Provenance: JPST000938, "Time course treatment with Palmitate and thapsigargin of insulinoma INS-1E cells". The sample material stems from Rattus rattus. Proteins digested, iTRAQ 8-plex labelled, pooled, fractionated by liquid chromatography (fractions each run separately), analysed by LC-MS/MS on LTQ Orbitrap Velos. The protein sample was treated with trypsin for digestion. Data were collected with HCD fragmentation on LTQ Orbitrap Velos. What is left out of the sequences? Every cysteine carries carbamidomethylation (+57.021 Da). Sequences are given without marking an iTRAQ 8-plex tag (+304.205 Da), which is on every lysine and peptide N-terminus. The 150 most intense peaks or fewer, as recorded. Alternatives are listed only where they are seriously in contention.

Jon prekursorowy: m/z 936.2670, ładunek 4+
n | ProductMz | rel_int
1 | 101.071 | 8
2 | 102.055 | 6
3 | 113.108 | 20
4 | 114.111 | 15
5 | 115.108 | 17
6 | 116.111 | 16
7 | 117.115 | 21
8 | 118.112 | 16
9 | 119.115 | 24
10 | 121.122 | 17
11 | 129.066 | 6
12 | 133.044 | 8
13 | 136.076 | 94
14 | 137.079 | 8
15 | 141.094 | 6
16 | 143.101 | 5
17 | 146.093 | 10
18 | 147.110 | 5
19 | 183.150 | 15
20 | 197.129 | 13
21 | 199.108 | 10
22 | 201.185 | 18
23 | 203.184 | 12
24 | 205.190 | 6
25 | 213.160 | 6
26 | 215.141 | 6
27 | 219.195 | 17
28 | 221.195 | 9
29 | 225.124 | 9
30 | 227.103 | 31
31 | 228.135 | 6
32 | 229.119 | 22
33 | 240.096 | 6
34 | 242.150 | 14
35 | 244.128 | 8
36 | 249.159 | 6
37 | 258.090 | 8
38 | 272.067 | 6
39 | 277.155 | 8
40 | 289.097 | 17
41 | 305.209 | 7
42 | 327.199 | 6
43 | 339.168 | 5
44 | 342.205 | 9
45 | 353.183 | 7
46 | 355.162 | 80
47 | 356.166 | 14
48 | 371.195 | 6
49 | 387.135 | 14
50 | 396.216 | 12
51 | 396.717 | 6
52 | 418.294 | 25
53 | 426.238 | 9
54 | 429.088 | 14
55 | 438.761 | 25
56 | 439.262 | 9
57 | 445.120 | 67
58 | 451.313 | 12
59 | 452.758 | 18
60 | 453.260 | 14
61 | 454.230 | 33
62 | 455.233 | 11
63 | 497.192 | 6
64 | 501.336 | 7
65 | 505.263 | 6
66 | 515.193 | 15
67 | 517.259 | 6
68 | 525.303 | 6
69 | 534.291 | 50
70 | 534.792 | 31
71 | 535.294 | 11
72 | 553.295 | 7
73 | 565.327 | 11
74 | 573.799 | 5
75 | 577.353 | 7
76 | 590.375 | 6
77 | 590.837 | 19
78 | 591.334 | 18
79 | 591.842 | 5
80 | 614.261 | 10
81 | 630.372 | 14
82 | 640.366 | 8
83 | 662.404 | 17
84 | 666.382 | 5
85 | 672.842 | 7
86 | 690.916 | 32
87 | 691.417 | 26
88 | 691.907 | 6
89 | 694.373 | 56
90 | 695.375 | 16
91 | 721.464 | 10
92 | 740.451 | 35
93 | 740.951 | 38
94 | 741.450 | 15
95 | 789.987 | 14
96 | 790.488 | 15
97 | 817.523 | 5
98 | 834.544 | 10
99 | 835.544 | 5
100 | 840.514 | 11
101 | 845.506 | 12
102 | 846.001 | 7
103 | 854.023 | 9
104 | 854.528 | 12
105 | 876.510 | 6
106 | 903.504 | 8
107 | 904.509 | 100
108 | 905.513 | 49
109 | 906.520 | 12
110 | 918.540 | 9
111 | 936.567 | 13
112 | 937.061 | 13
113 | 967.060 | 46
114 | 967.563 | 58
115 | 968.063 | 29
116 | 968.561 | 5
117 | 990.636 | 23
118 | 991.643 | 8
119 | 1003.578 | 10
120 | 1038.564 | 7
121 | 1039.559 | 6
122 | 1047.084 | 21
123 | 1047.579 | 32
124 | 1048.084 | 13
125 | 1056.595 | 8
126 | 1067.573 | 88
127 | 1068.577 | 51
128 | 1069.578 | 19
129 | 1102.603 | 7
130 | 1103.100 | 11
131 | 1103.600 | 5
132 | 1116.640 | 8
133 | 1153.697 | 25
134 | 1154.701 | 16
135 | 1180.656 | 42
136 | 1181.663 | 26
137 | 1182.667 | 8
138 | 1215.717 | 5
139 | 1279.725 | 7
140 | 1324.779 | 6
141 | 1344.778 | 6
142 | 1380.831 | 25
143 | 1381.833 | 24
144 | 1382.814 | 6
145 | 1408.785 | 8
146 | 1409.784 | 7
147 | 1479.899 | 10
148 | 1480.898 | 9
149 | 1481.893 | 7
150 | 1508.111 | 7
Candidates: {"LM[Oxidation]EPIYLVEIQCPEQVVGGIYGVLNRK": "99%"}
PTMs: oxidation on M2 | Molecular formula: C155[13C]14H277N41[15N]2O47S2 | Share of listed intensity explained: 76% | Backbone bonds with an ion: 21 of 26 | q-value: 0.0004 | Measured neutral mass: 3741.039 Da
Fragment matches: imm Q at 101.071, imm E at 102.055, reporter at 113.108, reporter at 114.111, reporter at 115.108, reporter at 116.111, reporter at 117.115, reporter at 118.112, reporter at 119.115, reporter at 121.122, imm C(cam) at 133.044, imm Y at 136.076, imm Y 13C at 137.079, int. EP-28 at 199.108, int. LV at 213.160, int. EP at 227.103, int. QV at 228.135, int. VE at 229.119, int. IQ at 242.150, int. IY-28 at 249.159, int. CP at 258.090, int. IY at 277.155, int. QC at 289.097, whole tag at 305.209, int. QVV at 327.199, int. LVE at 342.205, int. EIQ-18 at 353.183, int. PEQ at 355.162, int. PEQ 13C at 356.166, int. EIQ at 371.195, int. CPE at 387.135, b1 at 418.294, y1 at 451.313, int. PEQV at 454.230, int. PEQV 13C at 455.233, b2-64 at 501.336, int. YLVE at 505.263, int. QCPE at 515.193, int. PEQVV at 553.295, b2 at 565.327, y7(2+) at 577.353, b3-64 at 630.372, y9(2+) at 662.404, a3 at 666.382, y10(2+) at 690.916, y10(2+) 13C at 691.417, y10(2+) 13C2 at 691.907, b3 at 694.373, b3 13C at 695.375, y3 at 721.464, y11(2+) at 740.451, y11(2+) 13C at 740.951, y11(2+) 13C2 at 741.450, y12(2+) at 789.987, y12(2+) 13C at 790.488, y4-17 at 817.523, y4 at 834.544, y4 13C at 835.544, b5-64 at 840.514, y13-17(2+) at 845.506, y13-17(2+) 13C at 846.001, y13(2+) at 854.023, y13(2+) 13C at 854.528, a5 at 876.510, b5 at 904.509, b5 13C at 905.513, b5 13C2 at 906.520, y14(2+) at 918.540, y15(2+) at 967.060, y15(2+) 13C at 967.563, y15(2+) 13C2 at 968.063, y15(2+) 13C3 at 968.561, y6 at 990.636, y6 13C at 991.643, b6-64 at 1003.578, y16-17(2+) at 1038.564, y16(2+) at 1047.084, y16(2+) 13C at 1047.579, y16(2+) 13C2 at 1048.084, b6 at 1067.573, b6 13C at 1068.577, b6 13C2 at 1069.578, y17-17(2+) at 1102.603, y17-17(2+) 13C at 1103.100, y17-17(2+) 13C2 at 1103.600, y7 at 1153.697, y7 13C at 1154.701, b7 at 1180.656, b7 13C at 1181.663, b7 13C2 at 1182.667, b8-64 at 1215.717, b8 at 1279.725, b9-64 at 1344.778, y10 at 1380.831, y10 13C at 1381.833, y10 13C2 at 1382.814, b9 at 1408.785, b9 13C at 1409.784, y11 at 1479.899, y11 13C at 1480.898, y11 13C2 at 1481.893